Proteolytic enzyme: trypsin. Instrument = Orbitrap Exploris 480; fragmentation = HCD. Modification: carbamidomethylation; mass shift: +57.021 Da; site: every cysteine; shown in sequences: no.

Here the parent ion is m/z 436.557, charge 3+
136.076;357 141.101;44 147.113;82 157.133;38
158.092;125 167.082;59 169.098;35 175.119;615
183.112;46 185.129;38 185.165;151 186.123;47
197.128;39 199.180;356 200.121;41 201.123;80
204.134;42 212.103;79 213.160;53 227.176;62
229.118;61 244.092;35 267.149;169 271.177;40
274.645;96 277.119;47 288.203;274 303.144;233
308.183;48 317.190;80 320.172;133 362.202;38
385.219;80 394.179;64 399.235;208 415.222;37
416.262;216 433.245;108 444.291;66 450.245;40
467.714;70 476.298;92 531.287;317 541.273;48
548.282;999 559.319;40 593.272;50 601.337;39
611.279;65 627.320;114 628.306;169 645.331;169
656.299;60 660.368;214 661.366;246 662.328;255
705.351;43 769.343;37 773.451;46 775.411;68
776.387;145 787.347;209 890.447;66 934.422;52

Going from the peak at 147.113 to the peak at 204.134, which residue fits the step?
Subtraction gives 57.021, which matches the residue mass of glycine (G) (57.021).

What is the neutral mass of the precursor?
Applying (m/z − 1.00728) × 3 yields 1306.649 Da.

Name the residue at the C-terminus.
Lysine, i.e. K.

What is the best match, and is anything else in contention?
LIFFCGHAGTGK (firm, 99%)

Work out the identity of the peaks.
y1 147.113
y2-H2O 186.123
a2 199.180
y2 204.134
b2 227.176
y4 362.202
y8^2 394.179
y5 433.245
y9^2 467.714
y7 627.320
y8-H2O 769.343
y8 787.347
y9 934.422
Looks chimeric with: YRLDLNDQLR (3+, m/z 435.90): y1 175.119, y2 288.203, b2 320.172, y3 416.262, y4 531.287, b4 548.282, y5 645.331, b5 661.366, b6 775.411